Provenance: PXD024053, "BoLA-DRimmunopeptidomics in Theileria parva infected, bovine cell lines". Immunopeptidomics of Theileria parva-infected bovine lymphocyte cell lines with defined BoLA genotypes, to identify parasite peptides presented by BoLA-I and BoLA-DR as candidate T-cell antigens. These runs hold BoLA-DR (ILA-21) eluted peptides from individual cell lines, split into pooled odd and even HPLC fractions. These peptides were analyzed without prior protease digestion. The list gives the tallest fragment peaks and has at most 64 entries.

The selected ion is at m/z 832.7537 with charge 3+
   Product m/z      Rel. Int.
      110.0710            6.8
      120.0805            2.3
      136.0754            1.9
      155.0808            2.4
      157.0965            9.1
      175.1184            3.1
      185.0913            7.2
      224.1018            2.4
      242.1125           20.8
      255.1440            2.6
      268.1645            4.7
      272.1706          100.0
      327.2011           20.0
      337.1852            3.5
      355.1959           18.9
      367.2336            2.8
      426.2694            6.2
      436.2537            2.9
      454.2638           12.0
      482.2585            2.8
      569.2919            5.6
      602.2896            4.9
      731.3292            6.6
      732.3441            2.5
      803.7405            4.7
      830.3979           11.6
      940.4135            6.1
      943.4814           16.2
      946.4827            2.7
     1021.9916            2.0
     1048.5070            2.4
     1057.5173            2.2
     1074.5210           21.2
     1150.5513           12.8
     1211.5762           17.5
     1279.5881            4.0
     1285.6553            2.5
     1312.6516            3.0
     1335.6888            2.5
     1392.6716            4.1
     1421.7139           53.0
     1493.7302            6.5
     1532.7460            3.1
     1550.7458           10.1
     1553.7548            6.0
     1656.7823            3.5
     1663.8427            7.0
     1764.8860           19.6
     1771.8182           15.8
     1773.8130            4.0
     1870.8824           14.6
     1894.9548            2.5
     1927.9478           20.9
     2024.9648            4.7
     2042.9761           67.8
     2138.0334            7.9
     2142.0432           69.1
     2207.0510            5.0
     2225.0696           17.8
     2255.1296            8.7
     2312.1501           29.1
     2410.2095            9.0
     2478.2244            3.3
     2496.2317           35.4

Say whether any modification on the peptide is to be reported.
No, none to report.

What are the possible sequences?
SPGLVDYTLEPLHMLVESQDPR
P(correct): 99%

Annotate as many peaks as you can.
175.1184  y1
272.1706  y2
602.2896  y5
731.3292  y6
830.3979  y7
943.4814  y8
1074.5210  y9
1211.5762  y10
1421.7139  y12
1550.7458  y13
1663.8427  y14
1764.8860  y15
1927.9478  y16
2042.9761  y17
1021.9916  y17++
2142.0432  y18
2255.1296  y19
2312.1501  y20
803.7405  y21+++
185.0913  b2
242.1125  b3
355.1959  b4
454.2638  b5
569.2919  b6
946.4827  b9
1285.6553  b12
1553.7548  b14
1894.9548  b17
2225.0696  b20
255.1440  y2-NH3
1532.7460  y13-H2O
2024.9648  y17-H2O
224.1018  b3-H2O
337.1852  b4-H2O
436.2537  b5-H2O
1057.5173  b10-H2O
2207.0510  b20-H2O
157.0965  a2
327.2011  a4
426.2694  a5
2496.2317  precursor
155.0808  internal PG
268.1645  internal PGL
367.2336  internal PGLV
482.2585  internal PGLVD
110.0710  imm(H)
136.0754  imm(Y)